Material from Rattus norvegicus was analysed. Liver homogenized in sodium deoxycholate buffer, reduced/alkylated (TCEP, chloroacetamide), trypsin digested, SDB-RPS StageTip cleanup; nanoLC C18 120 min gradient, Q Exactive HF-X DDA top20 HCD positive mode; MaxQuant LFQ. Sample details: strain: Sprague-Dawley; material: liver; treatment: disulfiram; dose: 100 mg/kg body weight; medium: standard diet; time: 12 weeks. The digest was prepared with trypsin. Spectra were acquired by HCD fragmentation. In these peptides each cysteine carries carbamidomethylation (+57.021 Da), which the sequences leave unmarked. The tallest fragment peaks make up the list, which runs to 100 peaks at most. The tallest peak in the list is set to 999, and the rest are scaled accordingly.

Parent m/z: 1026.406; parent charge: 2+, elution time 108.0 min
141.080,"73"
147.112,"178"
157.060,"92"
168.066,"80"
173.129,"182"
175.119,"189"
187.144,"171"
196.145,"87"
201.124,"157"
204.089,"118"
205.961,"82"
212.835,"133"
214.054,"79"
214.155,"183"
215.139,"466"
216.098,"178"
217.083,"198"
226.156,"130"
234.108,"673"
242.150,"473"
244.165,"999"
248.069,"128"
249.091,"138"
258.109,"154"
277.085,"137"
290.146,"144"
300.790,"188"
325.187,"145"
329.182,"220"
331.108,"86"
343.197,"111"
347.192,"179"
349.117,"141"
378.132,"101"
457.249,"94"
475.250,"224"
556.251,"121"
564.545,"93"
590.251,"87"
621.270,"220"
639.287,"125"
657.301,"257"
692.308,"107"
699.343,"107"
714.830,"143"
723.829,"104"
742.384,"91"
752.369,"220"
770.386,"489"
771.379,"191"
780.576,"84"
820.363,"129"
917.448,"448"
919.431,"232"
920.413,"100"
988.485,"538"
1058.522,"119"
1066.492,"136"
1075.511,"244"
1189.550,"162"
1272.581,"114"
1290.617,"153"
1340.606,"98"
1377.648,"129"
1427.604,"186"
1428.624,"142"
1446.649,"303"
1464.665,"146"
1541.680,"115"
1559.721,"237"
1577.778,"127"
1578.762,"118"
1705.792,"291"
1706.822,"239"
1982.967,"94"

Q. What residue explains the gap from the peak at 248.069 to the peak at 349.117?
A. They sit 101.048 apart, and that matches threonine (T) (residue mass 101.048).

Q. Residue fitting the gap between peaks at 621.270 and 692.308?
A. The residue matching the gap of 71.038 is alanine (A), residue mass 71.037.

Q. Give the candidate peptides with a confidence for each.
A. SCTM[Oxidation]ESCNFVQAMMDPK
Assignment confidence: firm, 99%

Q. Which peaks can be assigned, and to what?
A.
147.112 → y1
226.156 → y2-H2O
244.165 → y2
248.069 → b2
331.108 → b3-H2O
349.117 → b3
621.270 → y5
692.308 → y6
820.363 → y7
919.431 → y8
1066.492 → y9
1427.604 → y12